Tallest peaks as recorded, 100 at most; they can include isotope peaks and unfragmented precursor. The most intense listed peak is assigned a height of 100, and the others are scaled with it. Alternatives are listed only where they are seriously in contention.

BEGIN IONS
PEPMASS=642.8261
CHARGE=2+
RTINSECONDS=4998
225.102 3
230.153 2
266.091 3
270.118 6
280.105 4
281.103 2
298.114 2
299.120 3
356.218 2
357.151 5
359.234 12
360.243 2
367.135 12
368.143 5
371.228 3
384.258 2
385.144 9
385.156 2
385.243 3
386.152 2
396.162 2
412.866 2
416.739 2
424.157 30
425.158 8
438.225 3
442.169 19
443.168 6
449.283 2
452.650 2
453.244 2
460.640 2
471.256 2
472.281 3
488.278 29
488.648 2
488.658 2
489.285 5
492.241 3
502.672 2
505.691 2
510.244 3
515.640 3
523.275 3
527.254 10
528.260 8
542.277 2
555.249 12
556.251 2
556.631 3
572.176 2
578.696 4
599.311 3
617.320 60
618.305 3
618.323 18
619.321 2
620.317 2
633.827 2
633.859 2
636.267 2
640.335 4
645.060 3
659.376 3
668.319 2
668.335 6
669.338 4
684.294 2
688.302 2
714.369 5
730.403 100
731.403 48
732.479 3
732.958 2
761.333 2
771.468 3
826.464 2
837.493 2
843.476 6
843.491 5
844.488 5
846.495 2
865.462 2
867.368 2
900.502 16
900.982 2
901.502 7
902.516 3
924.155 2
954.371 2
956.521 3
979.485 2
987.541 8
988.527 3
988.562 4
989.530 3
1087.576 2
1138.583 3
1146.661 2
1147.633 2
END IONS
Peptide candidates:
  (-18.01)-EWSGLLEELAR [likely]
Interpreted peaks: a2 at 270.118; b2-H2O at 280.105; b2 at 298.114; internal LLE at 356.218; a3 at 357.151; y3 at 359.234; b3-H2O at 367.135; internal SGLL at 371.228; b3 at 385.156; b4-H2O at 424.157; b4-H2O iso1 at 425.158; b4 at 442.169; y4-NH3 at 471.256; y4 at 488.278; y4 iso1 at 489.285; a5 at 527.254; b5 at 555.249; b5 iso1 at 556.251; y5-H2O at 599.311; y5 at 617.320; y5 iso1 at 618.323; y5 iso2 at 619.321; p-H2O 2+ at 633.827; a6 at 640.335; b6 at 668.335; b6 iso1 at 669.338; y6 at 730.403; y6 iso1 at 731.403; y7-NH3 at 826.464; y7 at 843.491; y7 iso1 at 844.488; y8 at 900.502; y8 iso1 at 901.502; y9 at 987.541

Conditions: Experimental condition: organism: Macaca fascicularis; material: sperm. Proteins were digested with trypsin. Run on timsTOF Pro.